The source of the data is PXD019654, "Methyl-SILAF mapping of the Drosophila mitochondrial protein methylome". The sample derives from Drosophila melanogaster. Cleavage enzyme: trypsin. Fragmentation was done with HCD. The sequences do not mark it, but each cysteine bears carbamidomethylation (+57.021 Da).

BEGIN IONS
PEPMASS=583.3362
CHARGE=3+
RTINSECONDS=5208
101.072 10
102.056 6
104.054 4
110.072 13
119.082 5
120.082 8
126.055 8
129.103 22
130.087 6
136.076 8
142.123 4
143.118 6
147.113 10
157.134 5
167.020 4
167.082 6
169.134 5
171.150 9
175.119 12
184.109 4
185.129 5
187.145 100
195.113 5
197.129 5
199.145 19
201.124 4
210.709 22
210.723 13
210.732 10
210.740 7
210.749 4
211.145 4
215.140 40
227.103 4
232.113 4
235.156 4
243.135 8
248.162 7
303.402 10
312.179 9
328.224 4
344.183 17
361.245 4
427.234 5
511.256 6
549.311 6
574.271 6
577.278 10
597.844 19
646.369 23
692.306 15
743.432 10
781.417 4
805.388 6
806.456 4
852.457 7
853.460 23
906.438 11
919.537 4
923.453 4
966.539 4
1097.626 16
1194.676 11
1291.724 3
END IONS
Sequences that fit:
  TIELPPPEKPEGVITK 99%
Modified residues: none
Calculated monoisotopic mass: 1746.9768 Da
Backbone bonds with an ion: 9 of 15
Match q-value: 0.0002
Protein match: GEO12235p1 (Mia40, Q9VAA6)
Observed mass: 1746.987 Da
Cleavage: one end was not made by the enzyme
Peaks accounted for: y1 at 147.113; y2 at 248.162; y3 at 361.245; y7 at 743.432; y10 at 1097.626; y10 2+ at 549.311; y11 at 1194.676; y11 2+ at 597.844; y12 at 1291.724; b2 at 215.140; b3 at 344.183; y1-H2O at 129.103; y1-NH3 at 130.087; b2-H2O at 197.129; a2 at 187.145; PP internal at 195.113; LP internal at 211.145; PE internal at 227.103; IE internal at 243.135; E immonium at 102.056